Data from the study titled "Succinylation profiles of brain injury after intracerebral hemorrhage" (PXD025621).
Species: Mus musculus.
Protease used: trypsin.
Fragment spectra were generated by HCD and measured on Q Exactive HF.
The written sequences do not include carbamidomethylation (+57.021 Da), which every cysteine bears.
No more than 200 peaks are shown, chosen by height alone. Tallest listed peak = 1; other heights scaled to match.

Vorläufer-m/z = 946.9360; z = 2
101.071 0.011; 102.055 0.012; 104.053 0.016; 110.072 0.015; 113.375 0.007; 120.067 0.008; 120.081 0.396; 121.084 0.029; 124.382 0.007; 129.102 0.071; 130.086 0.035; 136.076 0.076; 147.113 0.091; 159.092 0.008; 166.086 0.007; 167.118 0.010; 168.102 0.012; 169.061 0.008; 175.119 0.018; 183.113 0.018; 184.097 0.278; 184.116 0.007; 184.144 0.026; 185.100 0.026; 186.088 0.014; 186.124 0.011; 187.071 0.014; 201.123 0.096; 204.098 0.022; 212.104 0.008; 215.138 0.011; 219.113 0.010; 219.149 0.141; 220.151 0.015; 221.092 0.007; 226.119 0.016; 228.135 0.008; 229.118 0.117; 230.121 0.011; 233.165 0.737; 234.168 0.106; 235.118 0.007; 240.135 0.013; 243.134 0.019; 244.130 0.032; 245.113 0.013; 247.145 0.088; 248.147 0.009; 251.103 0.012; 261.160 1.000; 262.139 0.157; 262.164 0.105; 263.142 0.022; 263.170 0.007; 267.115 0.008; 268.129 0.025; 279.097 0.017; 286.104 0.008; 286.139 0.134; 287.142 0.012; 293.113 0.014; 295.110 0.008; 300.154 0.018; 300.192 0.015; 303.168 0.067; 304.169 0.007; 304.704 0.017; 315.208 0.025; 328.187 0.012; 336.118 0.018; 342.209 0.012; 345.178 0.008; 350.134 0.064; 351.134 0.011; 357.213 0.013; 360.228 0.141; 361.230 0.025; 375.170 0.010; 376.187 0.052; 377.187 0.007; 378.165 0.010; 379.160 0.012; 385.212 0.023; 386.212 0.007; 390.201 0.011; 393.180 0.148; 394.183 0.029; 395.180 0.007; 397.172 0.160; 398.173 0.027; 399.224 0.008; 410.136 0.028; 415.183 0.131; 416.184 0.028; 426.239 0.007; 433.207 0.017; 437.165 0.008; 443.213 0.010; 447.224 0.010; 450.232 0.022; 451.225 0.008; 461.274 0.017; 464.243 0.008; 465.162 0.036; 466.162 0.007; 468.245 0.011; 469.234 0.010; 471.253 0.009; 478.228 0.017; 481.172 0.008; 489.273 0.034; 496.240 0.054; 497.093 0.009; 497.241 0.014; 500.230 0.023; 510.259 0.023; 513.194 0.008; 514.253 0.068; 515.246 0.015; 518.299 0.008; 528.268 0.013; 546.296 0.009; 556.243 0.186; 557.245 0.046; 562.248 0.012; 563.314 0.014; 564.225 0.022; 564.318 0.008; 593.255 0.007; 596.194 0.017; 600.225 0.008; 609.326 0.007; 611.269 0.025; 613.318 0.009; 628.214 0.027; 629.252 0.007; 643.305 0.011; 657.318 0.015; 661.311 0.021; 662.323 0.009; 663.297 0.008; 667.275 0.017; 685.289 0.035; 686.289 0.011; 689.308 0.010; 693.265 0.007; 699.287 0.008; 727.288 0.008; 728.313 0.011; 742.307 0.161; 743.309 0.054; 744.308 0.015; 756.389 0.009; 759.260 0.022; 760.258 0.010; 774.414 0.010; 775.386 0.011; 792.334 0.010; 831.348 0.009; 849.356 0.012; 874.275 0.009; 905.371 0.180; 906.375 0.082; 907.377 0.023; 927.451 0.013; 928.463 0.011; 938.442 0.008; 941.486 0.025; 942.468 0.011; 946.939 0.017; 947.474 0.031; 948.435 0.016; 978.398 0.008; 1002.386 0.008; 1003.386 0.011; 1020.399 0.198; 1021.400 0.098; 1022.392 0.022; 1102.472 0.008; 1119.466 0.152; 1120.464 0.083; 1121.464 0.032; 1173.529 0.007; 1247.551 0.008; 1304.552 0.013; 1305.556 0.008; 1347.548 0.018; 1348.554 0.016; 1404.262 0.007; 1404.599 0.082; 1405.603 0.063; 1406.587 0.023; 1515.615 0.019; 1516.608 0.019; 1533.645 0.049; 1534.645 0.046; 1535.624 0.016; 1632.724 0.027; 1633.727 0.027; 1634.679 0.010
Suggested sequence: IFVEGK[Succinyl]VDYGEYMDK
Probability: 0.99
Mods: succinylation on K6 | Mass error: +1.3 ppm | Share of listed intensity explained: 78% | Bond coverage: 13 of 14 | Protein match: Single-stranded DNA-binding protein, mitochondrial (Ssbp1, Q9CYR0) | Position in protein: 108-122 | Taxon: Mus musculus | Neutral mass: 1891.857 Da
Peak identities: y(1)+ (147.11), y(2)+ (262.14), y(3)+ (393.18), y(4)+ (556.24), y(5)+ (685.29), y(6)+ (742.31), y(7)+ (905.37), y(8)+ (1020.40), y(9)+ (1119.47), y(11)+ (1404.60), y(12)+ (1533.65), b(2)+ (261.16), b(3)+ (360.23), b(4)+ (489.27), b(5)+ (546.30), y(1)-H2O+ (129.10), y(1)-NH3+ (130.09), y(2)-H2O+ (244.13), y(2)-NH3+ (245.11), y(3)-H2O+ (375.17), y(5)-H2O+ (667.28), y(8)-H2O+ (1002.39), y(12)-NH3+ (1516.61), b(6)-H2O+ (756.39), a(2)+ (233.17), a(4)+ (461.27), a(5)+ (518.30), precursor++ (946.94), internal EG-H2O (169.06), internal EG (187.07), internal VE-CO (201.12), internal FV-CO (219.15), internal YG (221.09), internal VE (229.12), internal FV (247.15), internal DY-CO (251.10), internal YM-CO (267.12), internal DY (279.10), internal GK[Succinyl] (286.14), internal EY (293.11), internal YM (295.11), internal K[Succinyl]V-CO (300.19), internal K[Succinyl]V (328.19), internal DYG (336.12), internal YGE (350.13), internal FVE (376.19), internal VDY (378.17), internal EGK[Succinyl]-H2O (397.17), internal YMD (410.14), internal EGK[Succinyl] (415.18), internal FVEG (433.21), internal K[Succinyl]VD (443.21), internal DYGE (465.16), internal GEYM (481.17), internal YGEY (513.19), internal VEGK[Succinyl] (514.25), Imm-E (102.06), Imm-M (104.05), Imm-F (120.08), Imm-Y (136.08), Imm-F isotope (121.08), internal FV-CO isotope (220.15), internal VE isotope (230.12), a(2)+ isotope (234.17), internal FV isotope (248.15), b(2)+ isotope (262.16), y(2)+ isotope (263.14), b(2)+ 2nd isotope (263.17), internal GK[Succinyl] isotope (287.14), internal YGE isotope (351.13), b(3)+ isotope (361.23), internal FVE isotope (377.19), y(3)+ isotope (394.18), internal EGK[Succinyl]-H2O isotope (398.17), internal EGK[Succinyl] isotope (416.18), internal DYGE isotope (466.16), y(4)+ isotope (557.25), y(5)+ isotope (686.29), y(6)+ isotope (743.31), y(6)+ 2nd isotope (744.31), y(7)+ isotope (906.38), y(7)+ 2nd isotope (907.38), y(8)+ isotope (1021.40), y(9)+ isotope (1120.46), y(9)+ 2nd isotope (1121.46), y(11)+ isotope (1405.60), y(12)+ isotope (1534.65)